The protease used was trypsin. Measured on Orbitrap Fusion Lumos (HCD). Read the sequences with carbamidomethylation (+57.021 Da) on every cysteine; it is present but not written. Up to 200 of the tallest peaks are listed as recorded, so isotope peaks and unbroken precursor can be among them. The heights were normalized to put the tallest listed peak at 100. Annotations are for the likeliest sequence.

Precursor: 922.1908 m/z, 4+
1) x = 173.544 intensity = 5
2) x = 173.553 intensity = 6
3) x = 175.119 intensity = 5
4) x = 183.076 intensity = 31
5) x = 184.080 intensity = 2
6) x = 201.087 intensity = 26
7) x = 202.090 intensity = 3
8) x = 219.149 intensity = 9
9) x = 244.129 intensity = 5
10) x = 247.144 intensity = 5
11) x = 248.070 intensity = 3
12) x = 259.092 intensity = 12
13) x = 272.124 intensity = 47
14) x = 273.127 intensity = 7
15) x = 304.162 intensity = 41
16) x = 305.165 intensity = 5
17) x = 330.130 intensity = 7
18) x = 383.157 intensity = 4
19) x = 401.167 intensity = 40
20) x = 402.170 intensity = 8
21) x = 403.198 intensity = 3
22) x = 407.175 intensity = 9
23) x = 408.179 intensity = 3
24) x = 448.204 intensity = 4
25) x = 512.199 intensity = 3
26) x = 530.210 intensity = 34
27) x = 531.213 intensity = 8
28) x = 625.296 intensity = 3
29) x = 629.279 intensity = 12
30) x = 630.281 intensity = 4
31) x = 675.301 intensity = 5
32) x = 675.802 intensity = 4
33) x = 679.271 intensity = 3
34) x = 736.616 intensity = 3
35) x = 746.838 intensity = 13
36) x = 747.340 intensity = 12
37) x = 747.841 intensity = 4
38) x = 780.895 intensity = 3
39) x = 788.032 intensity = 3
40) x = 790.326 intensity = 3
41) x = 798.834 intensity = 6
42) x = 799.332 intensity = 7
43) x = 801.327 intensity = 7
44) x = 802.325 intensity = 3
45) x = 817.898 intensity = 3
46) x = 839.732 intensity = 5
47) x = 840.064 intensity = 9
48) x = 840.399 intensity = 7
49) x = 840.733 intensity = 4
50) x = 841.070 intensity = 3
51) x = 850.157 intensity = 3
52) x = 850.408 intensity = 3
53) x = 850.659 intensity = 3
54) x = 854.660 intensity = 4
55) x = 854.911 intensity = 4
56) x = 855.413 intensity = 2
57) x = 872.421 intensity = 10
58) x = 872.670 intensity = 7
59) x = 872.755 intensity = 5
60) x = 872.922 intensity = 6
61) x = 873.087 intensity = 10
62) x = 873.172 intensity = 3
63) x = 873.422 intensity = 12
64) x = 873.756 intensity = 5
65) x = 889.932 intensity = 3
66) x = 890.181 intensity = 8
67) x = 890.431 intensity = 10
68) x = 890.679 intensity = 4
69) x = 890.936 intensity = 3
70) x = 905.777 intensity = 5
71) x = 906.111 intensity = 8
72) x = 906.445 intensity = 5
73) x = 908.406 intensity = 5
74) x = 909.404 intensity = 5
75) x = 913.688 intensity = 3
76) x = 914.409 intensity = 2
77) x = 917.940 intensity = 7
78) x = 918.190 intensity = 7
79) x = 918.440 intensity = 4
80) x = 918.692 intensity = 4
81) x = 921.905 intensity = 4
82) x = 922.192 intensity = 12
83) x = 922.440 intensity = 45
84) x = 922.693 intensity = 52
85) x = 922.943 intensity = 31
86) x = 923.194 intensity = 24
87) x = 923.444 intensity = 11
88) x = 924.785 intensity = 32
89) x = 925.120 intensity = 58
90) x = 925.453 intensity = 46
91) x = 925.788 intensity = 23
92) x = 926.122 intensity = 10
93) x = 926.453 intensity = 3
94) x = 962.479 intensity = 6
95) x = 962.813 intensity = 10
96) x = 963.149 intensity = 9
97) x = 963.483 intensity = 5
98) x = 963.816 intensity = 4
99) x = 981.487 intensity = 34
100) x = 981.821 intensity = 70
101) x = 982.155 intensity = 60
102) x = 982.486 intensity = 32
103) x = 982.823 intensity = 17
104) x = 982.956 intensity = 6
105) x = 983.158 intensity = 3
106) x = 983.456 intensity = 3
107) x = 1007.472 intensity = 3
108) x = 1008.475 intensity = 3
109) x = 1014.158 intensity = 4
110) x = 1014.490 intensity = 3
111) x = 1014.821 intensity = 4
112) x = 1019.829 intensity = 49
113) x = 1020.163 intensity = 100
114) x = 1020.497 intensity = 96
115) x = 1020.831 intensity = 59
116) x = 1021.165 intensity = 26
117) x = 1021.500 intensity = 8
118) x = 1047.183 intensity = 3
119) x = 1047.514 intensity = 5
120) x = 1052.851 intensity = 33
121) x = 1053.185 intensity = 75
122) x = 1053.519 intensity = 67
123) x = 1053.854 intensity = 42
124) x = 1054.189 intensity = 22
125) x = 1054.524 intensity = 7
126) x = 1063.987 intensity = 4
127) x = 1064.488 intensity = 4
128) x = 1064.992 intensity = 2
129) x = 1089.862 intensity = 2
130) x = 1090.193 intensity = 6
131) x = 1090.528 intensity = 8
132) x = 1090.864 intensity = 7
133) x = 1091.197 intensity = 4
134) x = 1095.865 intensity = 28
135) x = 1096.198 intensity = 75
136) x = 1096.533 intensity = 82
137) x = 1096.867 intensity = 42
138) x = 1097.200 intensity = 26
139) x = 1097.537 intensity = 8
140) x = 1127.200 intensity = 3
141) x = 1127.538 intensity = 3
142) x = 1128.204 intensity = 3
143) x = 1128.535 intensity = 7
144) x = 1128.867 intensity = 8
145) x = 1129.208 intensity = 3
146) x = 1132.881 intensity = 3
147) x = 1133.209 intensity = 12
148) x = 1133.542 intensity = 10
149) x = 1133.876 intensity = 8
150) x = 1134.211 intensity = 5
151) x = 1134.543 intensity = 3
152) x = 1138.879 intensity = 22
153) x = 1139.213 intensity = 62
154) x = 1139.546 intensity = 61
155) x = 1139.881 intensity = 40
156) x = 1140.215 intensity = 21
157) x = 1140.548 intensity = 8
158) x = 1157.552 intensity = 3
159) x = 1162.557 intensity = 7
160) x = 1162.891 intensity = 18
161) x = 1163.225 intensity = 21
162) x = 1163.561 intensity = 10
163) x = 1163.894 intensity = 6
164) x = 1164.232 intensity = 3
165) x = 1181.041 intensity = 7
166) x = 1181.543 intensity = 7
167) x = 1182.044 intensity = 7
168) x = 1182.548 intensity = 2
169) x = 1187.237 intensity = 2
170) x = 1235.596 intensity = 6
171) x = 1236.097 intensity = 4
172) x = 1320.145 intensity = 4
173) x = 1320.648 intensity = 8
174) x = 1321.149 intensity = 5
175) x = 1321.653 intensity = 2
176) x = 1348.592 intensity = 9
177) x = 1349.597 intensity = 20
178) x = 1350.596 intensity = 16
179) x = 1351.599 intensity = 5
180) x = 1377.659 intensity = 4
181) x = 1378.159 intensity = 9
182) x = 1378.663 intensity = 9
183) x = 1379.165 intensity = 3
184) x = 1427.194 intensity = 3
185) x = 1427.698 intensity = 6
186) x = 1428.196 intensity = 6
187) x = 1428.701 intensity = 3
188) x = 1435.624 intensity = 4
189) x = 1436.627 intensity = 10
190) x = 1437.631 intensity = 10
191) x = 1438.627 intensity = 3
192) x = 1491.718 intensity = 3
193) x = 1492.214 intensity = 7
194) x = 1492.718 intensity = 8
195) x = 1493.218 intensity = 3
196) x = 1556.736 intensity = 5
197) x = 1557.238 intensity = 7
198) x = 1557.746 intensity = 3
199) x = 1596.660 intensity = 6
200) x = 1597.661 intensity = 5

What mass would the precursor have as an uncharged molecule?
3684.734 Da, which is the difference m/z − 1.00728 multiplied by 4.

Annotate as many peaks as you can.
mz,ion
175.119,y1
304.162,y2
679.271,y5
625.296,y10^2
746.838,y12^2
1063.987,y18^2
1181.041,y20^2
839.732,y21^3
905.777,y23^3
924.785,y24^3
962.479,y25^3
981.487,y26^3
1019.829,y27^3
1052.851,y28^3
1095.865,y29^3
1138.879,y30^3
1162.557,y31^3
889.932,y32^4
201.087,b2
272.124,b3
401.167,b4
530.210,b5
629.279,b6
801.327,b8
914.409,b9
890.431,b17^2
1089.862,b30^3
1128.204,b31^3
1377.659,y24-H2O^2
1378.159,y24-NH3^2
183.076,b2-H2O
383.157,b4-H2O
512.199,b5-H2O
244.129,a3
917.940,precursor-NH3^4
922.192,precursor^4
259.092,int(EE)
330.130,int(AEE)
184.080,b2-H2O 13C
202.090,b2 13C
273.127,b3 13C
305.165,y2 13C
402.170,b4 13C
531.213,b5 13C
630.281,b6 13C
747.340,y12^2 13C
747.841,y12^2 13C2
802.325,b8 13C
840.064,y21^3 13C
840.399,y21^3 13C2
840.733,y21^3 13C3
890.181,y32^4 13C
890.936,b17^2 13C
906.111,y23^3 13C
906.445,y23^3 13C2
918.190,precursor-NH3^4 13C
918.440,precursor-NH3^4 13C2
918.692,precursor-NH3^4 13C3
922.440,precursor^4 13C
922.693,precursor^4 13C2
922.943,precursor^4 13C3
925.120,y24^3 13C
925.453,y24^3 13C2
925.788,y24^3 13C3
962.813,y25^3 13C
963.149,y25^3 13C2
963.483,y25^3 13C3
981.821,y26^3 13C
982.155,y26^3 13C2
982.486,y26^3 13C3
1020.163,y27^3 13C
1020.497,y27^3 13C2
1020.831,y27^3 13C3
1053.185,y28^3 13C
1053.519,y28^3 13C2
1053.854,y28^3 13C3
1064.488,y18^2 13C
1064.992,y18^2 13C2
1090.193,b30^3 13C
1090.528,b30^3 13C2
1090.864,b30^3 13C3
1096.198,y29^3 13C
1096.533,y29^3 13C2
1096.867,y29^3 13C3
1128.535,b31^3 13C
1128.867,b31^3 13C2
1129.208,b31^3 13C3
1139.213,y30^3 13C
1139.546,y30^3 13C2
1139.881,y30^3 13C3
1162.891,y31^3 13C
1163.225,y31^3 13C2
1163.561,y31^3 13C3
1181.543,y20^2 13C
1182.044,y20^2 13C2
1182.548,y20^2 13C3
1378.663,y24-NH3^2 13C
1379.165,y24-NH3^2 13C2

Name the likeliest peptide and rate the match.
[+42.0106]-SAAEEVDGLGVVRPHYGSVLDNERLTAEEMDER (0.99)